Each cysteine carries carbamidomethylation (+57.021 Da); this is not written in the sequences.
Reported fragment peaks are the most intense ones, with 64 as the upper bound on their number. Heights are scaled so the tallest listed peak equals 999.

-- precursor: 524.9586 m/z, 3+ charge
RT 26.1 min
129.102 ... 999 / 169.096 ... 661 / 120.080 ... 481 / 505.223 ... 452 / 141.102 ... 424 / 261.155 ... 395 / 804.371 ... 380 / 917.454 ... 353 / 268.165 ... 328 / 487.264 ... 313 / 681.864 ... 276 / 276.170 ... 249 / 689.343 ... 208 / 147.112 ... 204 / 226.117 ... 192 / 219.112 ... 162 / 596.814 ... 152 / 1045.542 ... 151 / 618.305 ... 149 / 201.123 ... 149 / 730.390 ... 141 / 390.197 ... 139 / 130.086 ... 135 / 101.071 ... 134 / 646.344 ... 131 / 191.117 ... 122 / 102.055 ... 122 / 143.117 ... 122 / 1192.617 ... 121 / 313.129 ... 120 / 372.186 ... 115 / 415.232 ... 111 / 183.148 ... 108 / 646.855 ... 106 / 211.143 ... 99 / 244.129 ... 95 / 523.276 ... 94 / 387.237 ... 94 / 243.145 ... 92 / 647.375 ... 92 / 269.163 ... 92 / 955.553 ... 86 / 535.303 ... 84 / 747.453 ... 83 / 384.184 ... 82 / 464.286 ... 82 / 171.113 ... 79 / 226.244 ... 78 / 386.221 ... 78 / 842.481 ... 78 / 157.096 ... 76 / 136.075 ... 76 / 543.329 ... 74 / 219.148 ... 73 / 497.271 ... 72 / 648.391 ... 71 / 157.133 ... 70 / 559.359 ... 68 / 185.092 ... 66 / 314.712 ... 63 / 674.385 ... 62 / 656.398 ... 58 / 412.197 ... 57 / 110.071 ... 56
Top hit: IPAVFKIDALN(+0.98)ENK, 0.99
Chemical formula: C72H117N17O22; Error: -1.2 ppm; Backbone bonds with an ion: 13 of 13; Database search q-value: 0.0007; Organism: Bos taurus
What each peak is: 147.112 y1, 261.155 y2, 390.197 y3, 505.223 y4, 618.305 y5, 689.343 y6, 804.371 y7, 917.454 y8, 1045.542 y9, 523.276 y9++, 1192.617 y10, 596.814 y10++, 646.344 y11++, 681.864 y12++, 730.390 y13++, 487.264 y13+++, 211.143 b2, 955.553 b9, 129.102 y1-H2O, 130.086 y1-NH3, 243.145 y2-H2O, 244.129 y2-NH3, 372.186 y3-H2O, 183.148 a2, 141.102 internal PA-CO, 143.117 internal AV-CO, 169.096 internal PA, 171.113 internal AV, 268.165 internal PAV, 276.170 internal FK, 415.232 internal PAVF, 543.329 internal PAVFK, 102.055 imm E, 120.080 imm F

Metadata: Sampled organism(s): Homo sapiens. Experimental condition: material: ancient tooth. The protein sample was treated with trypsin for digestion. Instrument: Orbitrap Exploris 480.